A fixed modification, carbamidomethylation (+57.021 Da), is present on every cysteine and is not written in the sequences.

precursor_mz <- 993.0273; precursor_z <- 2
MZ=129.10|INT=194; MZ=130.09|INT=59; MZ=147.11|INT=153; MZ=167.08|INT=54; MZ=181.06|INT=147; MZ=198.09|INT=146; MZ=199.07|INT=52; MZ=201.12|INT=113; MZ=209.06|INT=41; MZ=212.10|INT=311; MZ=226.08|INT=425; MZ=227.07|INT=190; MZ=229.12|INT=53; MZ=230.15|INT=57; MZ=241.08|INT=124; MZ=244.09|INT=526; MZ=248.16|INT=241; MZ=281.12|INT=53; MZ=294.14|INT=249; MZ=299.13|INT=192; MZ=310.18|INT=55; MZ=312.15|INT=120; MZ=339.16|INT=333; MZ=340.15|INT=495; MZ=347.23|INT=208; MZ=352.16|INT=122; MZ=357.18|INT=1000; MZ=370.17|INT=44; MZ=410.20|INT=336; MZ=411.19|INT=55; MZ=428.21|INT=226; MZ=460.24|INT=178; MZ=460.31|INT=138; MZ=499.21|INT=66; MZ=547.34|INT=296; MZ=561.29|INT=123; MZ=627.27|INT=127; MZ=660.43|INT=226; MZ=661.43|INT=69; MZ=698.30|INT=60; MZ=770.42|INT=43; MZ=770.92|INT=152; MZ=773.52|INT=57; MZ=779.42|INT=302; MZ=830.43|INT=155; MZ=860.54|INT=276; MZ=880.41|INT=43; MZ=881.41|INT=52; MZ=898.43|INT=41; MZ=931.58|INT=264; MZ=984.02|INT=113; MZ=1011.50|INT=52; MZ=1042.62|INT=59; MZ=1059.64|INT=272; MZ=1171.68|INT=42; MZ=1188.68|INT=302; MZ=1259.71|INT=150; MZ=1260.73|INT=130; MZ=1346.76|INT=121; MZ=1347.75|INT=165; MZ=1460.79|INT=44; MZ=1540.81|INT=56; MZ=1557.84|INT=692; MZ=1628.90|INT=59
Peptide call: QDLAPNSAEQASILSLVTK (prob. 99%)
Mods: none
Calculated mass: 1984.0477 Da
Precursor error: -3.8 ppm
Cleavages seen: 17 of 18
Measured neutral mass: 1984.040 Da
Order not fixed by the main ion series: Q1-D2
What each peak is:
MZ=129.10|INT=194 y1-H2O; MZ=130.09|INT=59 y1-NH3; MZ=147.11|INT=153 y1; MZ=167.08|INT=54 ?; MZ=181.06|INT=147 ?; MZ=198.09|INT=146 ?; MZ=199.07|INT=52 ?; MZ=201.12|INT=113 int. SI; MZ=209.06|INT=41 ?; MZ=212.10|INT=311 int. PN; MZ=226.08|INT=425 b2-H2O; MZ=227.07|INT=190 b2-NH3; MZ=229.12|INT=53 int. DL; MZ=230.15|INT=57 y2-H2O; MZ=241.08|INT=124 ?; MZ=244.09|INT=526 b2; MZ=248.16|INT=241 y2; MZ=281.12|INT=53 int. PNS-H2O; MZ=294.14|INT=249 ?; MZ=299.13|INT=192 int. PNS; MZ=310.18|INT=55 ?; MZ=312.15|INT=120 ?; MZ=339.16|INT=333 b3-H2O; MZ=340.15|INT=495 b3-NH3; MZ=347.23|INT=208 y3; MZ=352.16|INT=122 ?; MZ=357.18|INT=1000 b3; MZ=370.17|INT=44 int. APNS; MZ=410.20|INT=336 b4-H2O; MZ=411.19|INT=55 b4-NH3; MZ=428.21|INT=226 b4; MZ=460.24|INT=178 ?; MZ=460.31|INT=138 y4; MZ=499.21|INT=66 int. PNSAE; MZ=547.34|INT=296 y5; MZ=561.29|INT=123 ?; MZ=627.27|INT=127 int. PNSAEQ; MZ=660.43|INT=226 y6; MZ=661.43|INT=69 ?; MZ=698.30|INT=60 ?; MZ=770.42|INT=43 y15-H2O^2; MZ=770.92|INT=152 y15-NH3^2; MZ=773.52|INT=57 y7; MZ=779.42|INT=302 y15^2; MZ=830.43|INT=155 ?; MZ=860.54|INT=276 y8; MZ=880.41|INT=43 ?; MZ=881.41|INT=52 ?; MZ=898.43|INT=41 ?; MZ=931.58|INT=264 y9; MZ=984.02|INT=113 prec-H2O^2; MZ=1011.50|INT=52 ?; MZ=1042.62|INT=59 y10-NH3; MZ=1059.64|INT=272 y10; MZ=1171.68|INT=42 ?; MZ=1188.68|INT=302 y11; MZ=1259.71|INT=150 y12; MZ=1260.73|INT=130 ?; MZ=1346.76|INT=121 y13; MZ=1347.75|INT=165 ?; MZ=1460.79|INT=44 y14; MZ=1540.81|INT=56 y15-NH3; MZ=1557.84|INT=692 y15; MZ=1628.90|INT=59 ?

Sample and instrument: Sample organism: Homo sapiens. Fragmented by HCD.